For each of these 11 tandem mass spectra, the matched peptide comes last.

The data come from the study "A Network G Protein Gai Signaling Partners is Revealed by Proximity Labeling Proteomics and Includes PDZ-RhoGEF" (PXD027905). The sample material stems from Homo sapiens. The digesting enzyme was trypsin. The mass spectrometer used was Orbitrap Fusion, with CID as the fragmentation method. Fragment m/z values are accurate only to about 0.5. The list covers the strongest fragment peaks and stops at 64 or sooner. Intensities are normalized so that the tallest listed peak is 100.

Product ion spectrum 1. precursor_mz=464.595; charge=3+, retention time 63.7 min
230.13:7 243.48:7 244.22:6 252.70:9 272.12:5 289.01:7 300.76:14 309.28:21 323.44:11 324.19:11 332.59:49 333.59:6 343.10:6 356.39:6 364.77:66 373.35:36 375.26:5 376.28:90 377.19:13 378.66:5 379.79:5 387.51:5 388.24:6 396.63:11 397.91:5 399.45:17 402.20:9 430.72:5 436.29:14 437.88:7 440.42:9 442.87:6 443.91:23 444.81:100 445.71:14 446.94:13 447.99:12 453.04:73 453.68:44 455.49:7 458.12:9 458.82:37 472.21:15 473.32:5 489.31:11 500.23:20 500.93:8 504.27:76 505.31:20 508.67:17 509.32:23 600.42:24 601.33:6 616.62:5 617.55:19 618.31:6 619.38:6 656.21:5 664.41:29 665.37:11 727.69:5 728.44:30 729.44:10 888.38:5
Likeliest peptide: [TMT6plex]-LEQQC[Carbamidomethyl]QK[TMT6plex]
Est. probability: 99%
Annotation:
- 376.28: y1+
- 504.27: y2+
- 252.70: y2++
- 664.41: y3+
- 396.63: y4++
- 472.21: b2+
- 600.42: b3+
- 728.44: b4+
- 364.77: b4++
- 888.38: b5+
- 444.81: b5++
- 508.67: b6++
- 458.82: parent-H2O+++
- 377.19: y1+ 13C
- 473.32: b2+ 13C
- 505.31: y2+ 13C
- 601.33: b3+ 13C
- 665.37: y3+ 13C
- 729.44: b4+ 13C

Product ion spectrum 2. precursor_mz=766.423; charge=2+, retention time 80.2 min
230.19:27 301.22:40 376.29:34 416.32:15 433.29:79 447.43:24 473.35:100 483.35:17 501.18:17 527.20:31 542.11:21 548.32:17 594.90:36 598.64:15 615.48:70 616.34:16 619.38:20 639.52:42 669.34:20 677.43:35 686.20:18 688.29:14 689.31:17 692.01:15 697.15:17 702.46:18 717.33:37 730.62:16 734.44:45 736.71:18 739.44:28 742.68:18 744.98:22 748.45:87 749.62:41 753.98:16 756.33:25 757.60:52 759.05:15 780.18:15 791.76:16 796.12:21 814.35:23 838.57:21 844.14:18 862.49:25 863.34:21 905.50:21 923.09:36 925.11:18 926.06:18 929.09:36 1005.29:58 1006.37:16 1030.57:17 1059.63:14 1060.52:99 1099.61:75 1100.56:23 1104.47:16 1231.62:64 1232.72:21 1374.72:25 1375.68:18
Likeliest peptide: [TMT6plex]-APEAAVSEDGK[TMT6plex]
Est. probability: 98%
Annotation:
- 376.29: y1+
- 433.29: y2+
- 548.32: y3+
- 677.43: y4+
- 1231.62: y10+
- 301.22: b1+
- 527.20: b3+
- 669.34: b5+
- 1099.61: b9+
- 416.32: y2-NH3+
- 757.60: parent-H2O++
- 1100.56: b9+ 13C
- 1232.72: y10+ 13C

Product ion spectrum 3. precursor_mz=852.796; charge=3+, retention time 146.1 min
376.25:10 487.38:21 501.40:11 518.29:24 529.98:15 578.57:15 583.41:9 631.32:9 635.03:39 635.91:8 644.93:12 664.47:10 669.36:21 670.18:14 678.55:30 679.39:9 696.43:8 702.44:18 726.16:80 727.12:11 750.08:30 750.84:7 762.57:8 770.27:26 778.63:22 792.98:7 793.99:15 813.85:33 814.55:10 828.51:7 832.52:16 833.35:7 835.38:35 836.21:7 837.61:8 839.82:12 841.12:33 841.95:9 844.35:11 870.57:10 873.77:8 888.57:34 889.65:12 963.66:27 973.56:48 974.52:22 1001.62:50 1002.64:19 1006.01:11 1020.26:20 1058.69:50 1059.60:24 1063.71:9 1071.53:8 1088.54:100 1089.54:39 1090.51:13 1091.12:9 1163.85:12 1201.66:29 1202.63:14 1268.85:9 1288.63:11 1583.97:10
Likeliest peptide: [TMT6plex]-ELMVSVLGPLSIDPNMLNTQR
Est. probability: 99%
Annotation:
- 518.29: y4+
- 631.32: y5+
- 762.57: y6+
- 973.56: y8+
- 487.38: y8++
- 1088.54: y9+
- 1201.66: y10+
- 1288.63: y11+
- 644.93: y11++
- 750.08: y13++
- 778.63: y14++
- 835.38: y15++
- 702.44: b4+
- 888.57: b6+
- 1001.62: b7+
- 1058.69: b8+
- 529.98: b8++
- 578.57: b9++
- 1268.85: b10+
- 635.03: b10++
- 678.55: b11++
- 1583.97: b13+
- 841.12: b14++
- 963.66: b16++
- 1020.26: b17++
- 1071.53: y9-NH3+
- 870.57: b6-H2O+
- 726.16: b12-H2O++
- 889.65: b6+ 13C
- 974.52: y8+ 13C
- 1002.64: b7+ 13C
- 1059.60: b8+ 13C
- 1089.54: y9+ 13C
- 1202.63: y10+ 13C

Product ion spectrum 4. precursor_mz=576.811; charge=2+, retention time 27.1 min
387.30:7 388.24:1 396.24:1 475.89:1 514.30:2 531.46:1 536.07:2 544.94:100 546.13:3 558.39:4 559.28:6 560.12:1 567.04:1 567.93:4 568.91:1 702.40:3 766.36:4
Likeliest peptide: [TMT6plex]-M[Oxidation]HHDIVR
Est. probability: 90%
Annotation:
- 387.30: y3+
- 766.36: b4+
- 567.93: parent-H2O++
- 388.24: y3+ 13C

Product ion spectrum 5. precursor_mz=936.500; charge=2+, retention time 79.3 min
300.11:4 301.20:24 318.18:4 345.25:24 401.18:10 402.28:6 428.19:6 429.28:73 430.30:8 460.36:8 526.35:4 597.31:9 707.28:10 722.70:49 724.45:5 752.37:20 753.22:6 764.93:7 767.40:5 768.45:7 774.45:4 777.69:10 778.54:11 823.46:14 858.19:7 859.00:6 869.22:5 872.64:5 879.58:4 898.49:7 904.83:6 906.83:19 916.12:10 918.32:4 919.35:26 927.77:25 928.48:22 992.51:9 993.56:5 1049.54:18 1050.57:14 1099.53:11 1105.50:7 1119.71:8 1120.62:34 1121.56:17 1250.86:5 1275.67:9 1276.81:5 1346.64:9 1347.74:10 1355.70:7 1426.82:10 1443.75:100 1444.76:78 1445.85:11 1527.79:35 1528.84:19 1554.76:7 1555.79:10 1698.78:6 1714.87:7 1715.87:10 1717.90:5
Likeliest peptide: [TMT6plex]-AQPPEAGPQGLHDLGR
Est. probability: 99%
Annotation:
- 345.25: y3+
- 460.36: y4+
- 597.31: y5+
- 767.40: y7+
- 992.51: y9+
- 1049.54: y10+
- 1120.62: y11+
- 1346.64: y13+
- 1443.75: y14+
- 722.70: y14++
- 301.20: b1+
- 429.28: b2+
- 526.35: b3+
- 752.37: b5+
- 823.46: b6+
- 1105.50: b9+
- 1275.67: b11+
- 1527.79: b13+
- 1554.76: y15-NH3+
- 401.18: a2+
- 724.45: a5+
- 927.77: parent-H2O++
- 928.48: parent-NH3++
- 430.30: b2+ 13C
- 753.22: b5+ 13C
- 993.56: y9+ 13C
- 1050.57: y10+ 13C
- 1121.56: y11+ 13C
- 1276.81: b11+ 13C
- 1444.76: y14+ 13C
- 1528.84: b13+ 13C

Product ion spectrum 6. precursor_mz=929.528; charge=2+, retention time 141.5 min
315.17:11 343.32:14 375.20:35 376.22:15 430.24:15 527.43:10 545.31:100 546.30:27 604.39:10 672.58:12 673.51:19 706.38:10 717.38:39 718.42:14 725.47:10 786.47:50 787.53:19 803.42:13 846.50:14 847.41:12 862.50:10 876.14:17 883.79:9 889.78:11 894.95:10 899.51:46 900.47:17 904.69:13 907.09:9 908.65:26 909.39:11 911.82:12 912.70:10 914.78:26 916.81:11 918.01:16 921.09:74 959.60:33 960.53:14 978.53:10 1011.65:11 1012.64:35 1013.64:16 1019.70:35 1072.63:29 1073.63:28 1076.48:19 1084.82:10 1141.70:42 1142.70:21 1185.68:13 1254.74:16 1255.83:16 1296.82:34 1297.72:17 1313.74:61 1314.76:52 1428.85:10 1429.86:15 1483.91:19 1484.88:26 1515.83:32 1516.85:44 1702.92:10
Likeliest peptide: [TMT6plex]-ISDQLLLEINDVTR
Est. probability: 99%
Annotation:
- 375.20: y3+
- 604.39: y5+
- 717.38: y6+
- 846.50: y7+
- 959.60: y8+
- 1072.63: y9+
- 1185.68: y10+
- 1313.74: y11+
- 1428.85: y12+
- 1515.83: y13+
- 343.32: b1+
- 430.24: b2+
- 545.31: b3+
- 673.51: b4+
- 786.47: b5+
- 899.51: b6+
- 1012.64: b7+
- 1141.70: b8+
- 1254.74: b9+
- 1483.91: b11+
- 315.17: a1+
- 546.30: b3+ 13C
- 718.42: y6+ 13C
- 787.53: b5+ 13C
- 900.47: b6+ 13C
- 960.53: y8+ 13C
- 1013.64: b7+ 13C
- 1142.70: b8+ 13C
- 1314.76: y11+ 13C

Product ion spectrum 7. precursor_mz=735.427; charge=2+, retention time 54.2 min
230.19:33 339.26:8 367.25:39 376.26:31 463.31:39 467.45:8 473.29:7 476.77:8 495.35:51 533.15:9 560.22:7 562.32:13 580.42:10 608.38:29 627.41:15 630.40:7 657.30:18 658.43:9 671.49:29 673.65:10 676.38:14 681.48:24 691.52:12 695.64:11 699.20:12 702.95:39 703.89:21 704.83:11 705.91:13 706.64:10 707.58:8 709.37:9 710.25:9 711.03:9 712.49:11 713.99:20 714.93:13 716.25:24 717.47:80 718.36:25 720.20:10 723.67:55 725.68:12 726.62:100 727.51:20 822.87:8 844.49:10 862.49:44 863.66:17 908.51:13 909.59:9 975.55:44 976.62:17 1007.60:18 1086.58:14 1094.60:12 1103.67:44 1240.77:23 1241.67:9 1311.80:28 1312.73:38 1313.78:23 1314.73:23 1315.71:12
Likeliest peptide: [TMT6plex]-HQIEGNVSK[TMT6plex]
Est. probability: 99%
Annotation:
- 376.26: y1+
- 463.31: y2+
- 562.32: y3+
- 676.38: y4+
- 862.49: y6+
- 975.55: y7+
- 1103.67: y8+
- 367.25: b1+
- 495.35: b2+
- 608.38: b3+
- 908.51: b6+
- 1007.60: b7+
- 1094.60: b8+
- 844.49: y6-H2O+
- 1086.58: y8-NH3+
- 339.26: a1+
- 467.45: a2+
- 580.42: a3+
- 726.62: parent-H2O++
- 863.66: y6+ 13C
- 909.59: b6+ 13C
- 976.62: y7+ 13C

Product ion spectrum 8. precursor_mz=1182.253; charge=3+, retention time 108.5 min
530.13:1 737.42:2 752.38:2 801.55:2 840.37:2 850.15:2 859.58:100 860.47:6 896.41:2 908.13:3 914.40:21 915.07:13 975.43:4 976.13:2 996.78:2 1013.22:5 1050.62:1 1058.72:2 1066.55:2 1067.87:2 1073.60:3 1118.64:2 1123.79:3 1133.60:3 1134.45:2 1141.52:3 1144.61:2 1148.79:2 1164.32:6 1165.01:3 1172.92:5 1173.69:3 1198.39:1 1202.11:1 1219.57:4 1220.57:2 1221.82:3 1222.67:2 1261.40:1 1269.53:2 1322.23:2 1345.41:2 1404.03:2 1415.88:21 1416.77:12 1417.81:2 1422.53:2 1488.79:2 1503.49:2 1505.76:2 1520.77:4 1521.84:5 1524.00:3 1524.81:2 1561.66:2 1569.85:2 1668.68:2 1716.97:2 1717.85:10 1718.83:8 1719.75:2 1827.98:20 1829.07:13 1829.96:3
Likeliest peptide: [TMT6plex]-GPDETK[TMT6plex]EEEEDPPLPTTPTSVNYHFTR
Est. probability: 90%
Annotation:
- 1520.77: y13+
- 1827.98: y16+
- 914.40: y16++
- 1524.00: y24++
- 1717.85: b11+
- 859.58: b11++
- 908.13: b12++
- 1013.22: b14++
- 1561.66: b24++
- 1718.83: b11+ 13C
- 1829.07: y16+ 13C

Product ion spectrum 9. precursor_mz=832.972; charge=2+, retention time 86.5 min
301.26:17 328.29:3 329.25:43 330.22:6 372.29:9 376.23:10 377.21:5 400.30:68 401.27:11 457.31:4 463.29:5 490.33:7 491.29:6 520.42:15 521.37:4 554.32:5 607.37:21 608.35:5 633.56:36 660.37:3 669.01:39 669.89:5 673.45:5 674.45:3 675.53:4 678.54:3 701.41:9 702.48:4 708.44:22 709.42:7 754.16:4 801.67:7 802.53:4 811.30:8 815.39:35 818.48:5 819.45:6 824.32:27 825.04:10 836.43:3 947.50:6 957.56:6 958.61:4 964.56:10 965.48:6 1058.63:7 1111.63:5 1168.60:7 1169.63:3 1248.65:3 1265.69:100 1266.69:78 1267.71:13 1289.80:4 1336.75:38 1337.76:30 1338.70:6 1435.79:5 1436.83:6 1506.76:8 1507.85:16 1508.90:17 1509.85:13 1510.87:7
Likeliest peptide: [TMT6plex]-VAPGFQQTSGSK[TMT6plex]
Est. probability: 99%
Annotation:
- 376.23: y1+
- 463.29: y2+
- 520.42: y3+
- 607.37: y4+
- 708.44: y5+
- 836.43: y6+
- 964.56: y7+
- 1111.63: y8+
- 1168.60: y9+
- 1265.69: y10+
- 633.56: y10++
- 1336.75: y11+
- 669.01: y11++
- 329.25: b1+
- 400.30: b2+
- 554.32: b4+
- 701.41: b5+
- 957.56: b7+
- 1058.63: b8+
- 1289.80: b11+
- 818.48: y6-H2O+
- 819.45: y6-NH3+
- 947.50: y7-NH3+
- 1248.65: y10-NH3+
- 301.26: a1+
- 372.29: a2+
- 673.45: a5+
- 824.32: parent-H2O++
- 401.27: b2+ 13C
- 521.37: y3+ 13C
- 608.35: y4+ 13C
- 702.48: b5+ 13C
- 709.42: y5+ 13C
- 958.61: b7+ 13C
- 965.48: y7+ 13C
- 1169.63: y9+ 13C
- 1266.69: y10+ 13C
- 1337.76: y11+ 13C

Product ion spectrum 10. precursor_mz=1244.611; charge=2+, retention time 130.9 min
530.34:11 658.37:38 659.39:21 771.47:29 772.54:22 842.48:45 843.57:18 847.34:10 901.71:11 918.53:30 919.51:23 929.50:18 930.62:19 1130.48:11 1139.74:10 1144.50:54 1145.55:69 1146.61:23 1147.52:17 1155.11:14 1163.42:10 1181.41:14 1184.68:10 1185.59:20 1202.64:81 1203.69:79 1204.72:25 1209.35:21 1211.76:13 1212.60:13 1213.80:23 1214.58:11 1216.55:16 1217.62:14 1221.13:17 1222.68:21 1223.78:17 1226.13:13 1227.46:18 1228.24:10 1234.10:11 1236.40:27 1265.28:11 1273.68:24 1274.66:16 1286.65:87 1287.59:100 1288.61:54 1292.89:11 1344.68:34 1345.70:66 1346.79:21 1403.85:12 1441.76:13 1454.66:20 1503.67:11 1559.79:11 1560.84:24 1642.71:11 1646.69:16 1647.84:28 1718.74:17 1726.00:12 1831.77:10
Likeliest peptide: [TMT6plex]-TAGAQLASGTDAAPEAWLEDER
Est. probability: 99%
Annotation:
- 847.34: y6+
- 918.53: y7+
- 1144.50: y9+
- 1286.65: y11+
- 1559.79: y14+
- 1646.69: y15+
- 530.34: b4+
- 658.37: b5+
- 771.47: b6+
- 842.48: b7+
- 929.50: b8+
- 1202.64: b11+
- 1273.68: b12+
- 1344.68: b13+
- 1441.76: b14+
- 1184.68: b11-H2O+
- 1185.59: b11-NH3+
- 659.39: b5+ 13C
- 843.57: b7+ 13C
- 1274.66: b12+ 13C

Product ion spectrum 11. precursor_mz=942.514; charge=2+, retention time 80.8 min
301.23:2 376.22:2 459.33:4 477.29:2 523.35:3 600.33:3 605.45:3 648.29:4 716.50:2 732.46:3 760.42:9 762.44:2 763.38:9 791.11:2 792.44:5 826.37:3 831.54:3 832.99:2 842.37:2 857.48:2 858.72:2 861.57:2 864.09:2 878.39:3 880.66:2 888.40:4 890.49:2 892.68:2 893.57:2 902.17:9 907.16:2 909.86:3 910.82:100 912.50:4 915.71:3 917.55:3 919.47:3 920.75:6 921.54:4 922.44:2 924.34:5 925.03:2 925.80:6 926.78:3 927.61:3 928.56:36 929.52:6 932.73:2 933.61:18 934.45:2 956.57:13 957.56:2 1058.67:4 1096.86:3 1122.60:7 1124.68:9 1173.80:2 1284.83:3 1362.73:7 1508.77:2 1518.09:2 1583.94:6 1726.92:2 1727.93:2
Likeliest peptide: [TMT6plex]-APTTC[Carbamidomethyl]PVPPEQTK[TMT6plex]
Est. probability: 90%
Annotation:
- 376.22: y1+
- 477.29: y2+
- 605.45: y3+
- 831.54: y5+
- 928.56: y6+
- 1124.68: y8+
- 1284.83: y9+
- 1583.94: y12+
- 792.44: y12++
- 301.23: b1+
- 600.33: b4+
- 760.42: b5+
- 857.48: b6+
- 956.57: b7+
- 1508.77: b12+
- 459.33: y2-H2O+
- 732.46: a5+
- 1122.60: a9+
- 933.61: parent-H2O++
- 929.52: y6+ 13C
- 957.56: b7+ 13C